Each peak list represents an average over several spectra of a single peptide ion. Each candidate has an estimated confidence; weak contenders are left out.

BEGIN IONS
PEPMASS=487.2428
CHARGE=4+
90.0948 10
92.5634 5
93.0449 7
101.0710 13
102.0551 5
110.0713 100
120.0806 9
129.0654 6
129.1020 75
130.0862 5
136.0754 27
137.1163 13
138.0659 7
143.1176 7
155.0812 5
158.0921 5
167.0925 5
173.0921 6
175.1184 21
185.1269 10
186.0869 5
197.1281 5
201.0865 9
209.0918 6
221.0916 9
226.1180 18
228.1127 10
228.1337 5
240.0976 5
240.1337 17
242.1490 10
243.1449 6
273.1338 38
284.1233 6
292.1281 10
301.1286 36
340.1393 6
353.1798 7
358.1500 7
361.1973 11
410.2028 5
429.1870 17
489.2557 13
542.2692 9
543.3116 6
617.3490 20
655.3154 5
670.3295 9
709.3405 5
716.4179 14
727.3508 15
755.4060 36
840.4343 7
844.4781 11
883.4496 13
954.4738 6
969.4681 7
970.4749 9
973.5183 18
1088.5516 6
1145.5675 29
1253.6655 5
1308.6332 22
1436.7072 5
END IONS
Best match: AETAEK[Label:13C(6)15N(2)]YGDEQVKQWR
Confidence: 99%
Molecular formula: C78[13C]6H128N22[15N]2O29 | Share of listed intensity explained: 28% | Protein: 2,3-bisphosphoglycerate-dependent phosphoglycerate mutase (gpmA, P62707) | Taxon: Escherichia coli | Order not fixed by the main ion series: A1-E2, T3-K6
Annotated peaks: 175.1184 -> y1, 361.1973 -> y2, 489.2557 -> y3, 617.3490 -> y4, 716.4179 -> y5, 844.4781 -> y6, 973.5183 -> y7, 1088.5516 -> y8, 1145.5675 -> y9, 1308.6332 -> y10, 201.0865 -> b2, 158.0921 -> y1-NH3, 284.1233 -> b3-H2O, 173.0921 -> a2, 101.0710 -> Imm-Q, 102.0551 -> Imm-E, 136.0754 -> Imm-Y

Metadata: The sample under study is from Escherichia coli. Peptides were fragmented with HCD.